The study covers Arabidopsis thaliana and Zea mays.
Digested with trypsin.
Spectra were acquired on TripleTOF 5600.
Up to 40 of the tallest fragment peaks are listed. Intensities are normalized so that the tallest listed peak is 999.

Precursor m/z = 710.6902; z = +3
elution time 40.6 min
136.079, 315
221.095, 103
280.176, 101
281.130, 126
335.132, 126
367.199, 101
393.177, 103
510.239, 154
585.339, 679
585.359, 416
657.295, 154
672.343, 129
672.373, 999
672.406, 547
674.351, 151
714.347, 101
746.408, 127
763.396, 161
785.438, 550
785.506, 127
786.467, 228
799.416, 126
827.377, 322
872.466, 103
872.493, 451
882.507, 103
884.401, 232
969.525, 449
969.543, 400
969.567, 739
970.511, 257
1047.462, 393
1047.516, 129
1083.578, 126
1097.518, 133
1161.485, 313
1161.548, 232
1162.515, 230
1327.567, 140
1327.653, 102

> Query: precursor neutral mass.
2129.049 Da = 3 × (m/z − 1.00728).

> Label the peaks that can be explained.
585.339 y5+, 672.373 y6+ +S, 785.438 y7+ +I, 872.493 y8+ +S, 969.543 y9+ +P, 1083.578 y10+ +N, 510.239 b4+, 657.295 b5+ +M(+15.99), 827.377 b7+ +GL, 884.401 b8+ +G, 1047.462 b9+ +Y, 1161.485 b10+ +N, 393.177 b3-H2O+, 1097.518 b10-CH4SO+, 1327.567 b12-H2O+, 221.095 internal GY, 335.132 internal GYN

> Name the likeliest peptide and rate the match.
* SWHVM(+15.99)GLGYNPSISPEAIR (0.99)

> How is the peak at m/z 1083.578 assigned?
For m/z 1083.578, the assignment is y10+: the last 10 residues (NPSISPEAIR), charge 1+.

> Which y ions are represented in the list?
y5, y6, y7, y8, y9 and y10.

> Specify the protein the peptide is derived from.
Hexosyltransferase (LOC100383811, K7VCZ8, Zea mays), residues 439 to 457; number of other genes with the same peptide: 2.